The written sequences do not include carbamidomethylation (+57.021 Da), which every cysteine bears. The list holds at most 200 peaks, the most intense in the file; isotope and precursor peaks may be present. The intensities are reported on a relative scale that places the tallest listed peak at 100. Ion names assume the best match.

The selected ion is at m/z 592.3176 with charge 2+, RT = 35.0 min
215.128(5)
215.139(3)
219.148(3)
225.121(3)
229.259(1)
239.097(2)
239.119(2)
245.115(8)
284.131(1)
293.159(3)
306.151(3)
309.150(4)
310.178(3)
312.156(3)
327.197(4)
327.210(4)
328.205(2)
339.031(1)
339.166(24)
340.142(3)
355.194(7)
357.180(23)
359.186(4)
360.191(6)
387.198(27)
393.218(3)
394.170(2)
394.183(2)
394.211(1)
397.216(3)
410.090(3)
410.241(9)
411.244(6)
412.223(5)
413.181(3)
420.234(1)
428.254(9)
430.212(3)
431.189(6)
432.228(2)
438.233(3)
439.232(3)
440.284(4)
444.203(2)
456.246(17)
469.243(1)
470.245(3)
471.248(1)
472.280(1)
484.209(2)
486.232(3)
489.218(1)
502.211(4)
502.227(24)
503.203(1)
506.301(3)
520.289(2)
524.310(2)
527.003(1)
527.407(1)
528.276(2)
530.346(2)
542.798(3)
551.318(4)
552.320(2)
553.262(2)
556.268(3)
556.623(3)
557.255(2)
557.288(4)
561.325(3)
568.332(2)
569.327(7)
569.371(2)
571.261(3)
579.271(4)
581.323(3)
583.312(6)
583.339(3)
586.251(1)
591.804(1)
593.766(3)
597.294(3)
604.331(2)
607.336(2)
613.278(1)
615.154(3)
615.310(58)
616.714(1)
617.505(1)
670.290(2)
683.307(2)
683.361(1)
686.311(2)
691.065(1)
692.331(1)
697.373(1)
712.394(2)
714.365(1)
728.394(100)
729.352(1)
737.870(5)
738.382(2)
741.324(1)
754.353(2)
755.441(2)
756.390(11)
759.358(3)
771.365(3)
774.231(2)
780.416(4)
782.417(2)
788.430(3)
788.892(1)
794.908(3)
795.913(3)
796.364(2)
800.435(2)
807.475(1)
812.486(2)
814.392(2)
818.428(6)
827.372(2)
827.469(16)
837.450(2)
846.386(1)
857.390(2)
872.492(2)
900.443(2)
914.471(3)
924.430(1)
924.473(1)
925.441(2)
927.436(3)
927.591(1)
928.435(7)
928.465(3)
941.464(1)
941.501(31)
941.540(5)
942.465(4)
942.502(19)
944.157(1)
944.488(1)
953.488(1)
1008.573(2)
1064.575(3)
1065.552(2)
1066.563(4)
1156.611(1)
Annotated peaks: 387.198 = y3 +PDR; 502.227 = y4 +D; 615.310 = y5 +I; 728.394 = y6 +I; 827.469 = y7 +V; 941.501 = y8 +N; 357.180 = b3 +EIN; 456.246 = b4 +V; 569.327 = b5 +I; 484.209 = y4-H2O; 597.294 = y5-H2O; 924.473 = y8-NH3; 225.121 = b2-H2O; 339.166 = b3-H2O; 438.233 = b4-H2O; 551.318 = b5-H2O; 780.416 = b7-NH3; 215.139 = a2; 428.254 = a4; 583.312 = parent-H2O++; 440.284 = internal-INVI; 552.320 = b5-H2O M+1; 942.502 = y8 M+1
Sequence: EINVIIDPDR
Posterior probability: 0.99
Modified residues: none | Molecular formula: C51H86N14O18 | Precursor mass error: -3.2 ppm | Intensity explained: 54% | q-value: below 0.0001 | From protein: Cation/multidrug efflux pump AcrB (acrB, A0A0H3CCS3) | Location: 197-206

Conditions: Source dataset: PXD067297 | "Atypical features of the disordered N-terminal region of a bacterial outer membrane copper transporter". Sample organism: Caulobacter vibrioides NA1000. Experimental condition: strain: NA1000; medium: PYE. Cleavage enzyme: trypsin. Instrument used: timsTOF Pro.